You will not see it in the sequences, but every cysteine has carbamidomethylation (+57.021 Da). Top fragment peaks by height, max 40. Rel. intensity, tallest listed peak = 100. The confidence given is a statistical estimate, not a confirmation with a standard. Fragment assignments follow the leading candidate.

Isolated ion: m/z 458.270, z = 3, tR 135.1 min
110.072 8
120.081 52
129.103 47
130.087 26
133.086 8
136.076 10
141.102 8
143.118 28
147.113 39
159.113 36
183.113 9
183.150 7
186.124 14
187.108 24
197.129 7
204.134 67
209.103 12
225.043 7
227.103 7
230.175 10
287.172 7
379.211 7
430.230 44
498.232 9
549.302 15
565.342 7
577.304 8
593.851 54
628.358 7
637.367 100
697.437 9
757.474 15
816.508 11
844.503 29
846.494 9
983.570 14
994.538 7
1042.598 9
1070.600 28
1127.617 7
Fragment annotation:
immonium F: 120.08
y(1)-18: 129.10
y(1)-17: 130.09
y(1): 147.11
a(2): 159.11
y(2)-18: 186.12
b(2): 187.11
y(2): 204.13
int. PE: 227.10
y(4): 430.23
y(10)(2+): 565.34
y(5): 577.30
y(11)(2+): 593.85
y(12)-18(2+): 628.36
y(12)(2+): 637.37
Rank 1: VSGGILRIFPEGK (99%)
Molecular formula: C63H105N17O17 | Explained intensity: 65% | Backbone bonds with an ion: 7 of 12 | Source protein: Egl nine homolog 1 (EGLN1, Q9GZT9) | Measured neutral mass: 1371.788 Da | Residues the ladder does not order: G4-I8, P10-E11

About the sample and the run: This one is from Homo sapiens. Sample details: method: Q Exactive, LC-MS/MS. The proteins underwent trypsin digestion. MS2 fragmentation method: HCD.